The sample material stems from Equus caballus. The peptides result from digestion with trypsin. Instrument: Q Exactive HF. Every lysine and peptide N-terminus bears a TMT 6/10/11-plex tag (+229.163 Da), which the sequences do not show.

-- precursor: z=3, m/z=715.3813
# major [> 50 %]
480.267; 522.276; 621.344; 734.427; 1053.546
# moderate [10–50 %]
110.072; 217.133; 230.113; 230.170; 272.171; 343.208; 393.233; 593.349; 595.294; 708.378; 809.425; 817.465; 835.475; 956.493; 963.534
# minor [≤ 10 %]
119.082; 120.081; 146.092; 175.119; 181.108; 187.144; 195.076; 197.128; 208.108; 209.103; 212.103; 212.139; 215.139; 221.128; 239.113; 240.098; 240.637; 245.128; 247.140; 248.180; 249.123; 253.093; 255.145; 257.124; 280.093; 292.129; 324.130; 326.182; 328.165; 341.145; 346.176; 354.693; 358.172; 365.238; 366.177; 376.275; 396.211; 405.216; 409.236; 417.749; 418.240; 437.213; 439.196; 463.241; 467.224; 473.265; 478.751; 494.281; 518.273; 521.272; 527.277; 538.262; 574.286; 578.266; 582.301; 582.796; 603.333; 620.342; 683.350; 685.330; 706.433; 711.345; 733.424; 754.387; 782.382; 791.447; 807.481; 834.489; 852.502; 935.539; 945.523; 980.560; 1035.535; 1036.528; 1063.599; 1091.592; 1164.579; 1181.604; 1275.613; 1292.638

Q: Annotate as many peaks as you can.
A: 110.07 immonium H | 120.08 immonium F | 175.12 y1+ | 181.11 int HA-CO | 187.14 int LT-CO | 197.13 int LT-H2O | 209.10 int HA | 212.10 int TQ-H2O | 215.14 int LT | 217.13 int PF-CO | 221.13 int FT-CO | 230.11 int TQ | 230.17 whole tag | 240.64 y4++ | 245.13 int PF | 249.12 int FT | 253.09 int DH | 255.15 y2-NH3+ | 257.12 int QQ | 272.17 y2+ | 324.13 int DHA | 326.18 y3-NH3+ | 343.21 y3+ | 346.18 y6-NH3++ | 354.69 y6++ | 358.17 int TQQ | 365.24 a1+ | 366.18 int LDH | 393.23 b1+ | 396.21 y7-H2O++ | 405.22 y7++ | 437.21 int LDHA | 463.24 y4-NH3+ | 467.22 int TLDH | 478.75 y8++ | 480.27 y4+ | 494.28 a2+ | 518.27 y9-H2O++ | 522.28 b2+ | 527.28 y9++ | 574.29 int PFTLD | 578.27 y5-NH3+ | 582.30 y10-H2O++ | 582.80 y10-NH3++ | 593.35 a3+ | 595.29 y5+ | 603.33 b3-H2O+ | 621.34 b3+ | 706.43 a4+ | 708.38 y6+ | 711.35 int PFTLDH | 734.43 b4+ | 807.48 a5+ | 809.43 y7+ | 817.47 b5-H2O+ | 835.48 b5+ | 935.54 a6+ | 945.52 b6-H2O+ | 956.49 y8+ | 963.53 b6+ | 1035.54 y9-H2O+ | 1036.53 y9-NH3+ | 1053.55 y9+ | 1063.60 a7+ | 1091.59 b7+ | 1164.58 y10-NH3+ | 1181.60 y10+ | 1292.64 y11-NH3+

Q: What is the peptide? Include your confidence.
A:
#1 YEVLTQQPFTLDHAPR	secure, 99%

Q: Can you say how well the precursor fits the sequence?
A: The theoretical m/z is 715.3828, which gives an error of -2.1 ppm.

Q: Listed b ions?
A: b1, b2, b3, b4, b5, b6 and b7.

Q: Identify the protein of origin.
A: Titin (TTN, A0A5F5PKC5), residues 33254 to 33269.